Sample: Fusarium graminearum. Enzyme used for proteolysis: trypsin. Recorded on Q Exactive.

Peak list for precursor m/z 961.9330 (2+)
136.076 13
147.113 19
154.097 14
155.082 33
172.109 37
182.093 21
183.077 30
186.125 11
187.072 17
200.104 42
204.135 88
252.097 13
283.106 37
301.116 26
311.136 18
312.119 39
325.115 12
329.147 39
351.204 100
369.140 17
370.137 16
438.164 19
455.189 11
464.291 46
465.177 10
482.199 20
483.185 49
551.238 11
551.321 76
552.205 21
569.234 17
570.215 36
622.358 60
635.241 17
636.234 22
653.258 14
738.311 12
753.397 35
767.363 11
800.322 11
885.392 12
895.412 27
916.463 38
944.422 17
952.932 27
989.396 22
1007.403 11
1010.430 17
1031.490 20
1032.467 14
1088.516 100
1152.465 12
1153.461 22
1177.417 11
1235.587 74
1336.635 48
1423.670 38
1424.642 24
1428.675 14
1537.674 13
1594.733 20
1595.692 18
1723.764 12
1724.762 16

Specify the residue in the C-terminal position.
It is lysine (K).

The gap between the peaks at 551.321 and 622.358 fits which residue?
The gap comes to 71.037. The residue that fits is alanine (A), residue mass 71.037.

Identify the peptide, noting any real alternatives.
1) QAEGNSTFGDYMASLFGK [firm]

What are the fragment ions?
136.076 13 immonium Y
147.113 19 y1
154.097 14 n/a
155.082 33 n/a
172.109 37 a2
182.093 21 b2-18
183.077 30 b2-17
186.125 11 y2-18
187.072 17 internal EG
200.104 42 b2
204.135 88 y2
252.097 13 n/a
283.106 37 internal EGN-18
301.116 26 internal EGN
311.136 18 b3-18
312.119 39 b3-17
325.115 12 n/a
329.147 39 b3
351.204 100 y3
369.140 17 b4-17
370.137 16 n/a
438.164 19 n/a
455.189 11 n/a
464.291 46 y4
465.177 10 n/a
482.199 20 b5-18
483.185 49 b5-17
551.238 11 n/a
551.321 76 y5
552.205 21 n/a
569.234 17 b6-18
570.215 36 b6-17
622.358 60 y6
635.241 17 n/a
636.234 22 n/a
653.258 14 n/a
738.311 12 n/a
753.397 35 y7
767.363 11 n/a
800.322 11 n/a
885.392 12 n/a
895.412 27 n/a
916.463 38 y8
944.422 17 n/a
952.932 27 p-18^2
989.396 22 b10-18
1007.403 11 b10
1010.430 17 n/a
1031.490 20 y9
1032.467 14 n/a
1088.516 100 y10
1152.465 12 b11-18
1153.461 22 b11-17
1177.417 11 n/a
1235.587 74 y11
1336.635 48 y12
1423.670 38 y13
1424.642 24 n/a
1428.675 14 n/a
1537.674 13 n/a
1594.733 20 y15
1595.692 18 n/a
1723.764 12 y16
1724.762 16 y16 13C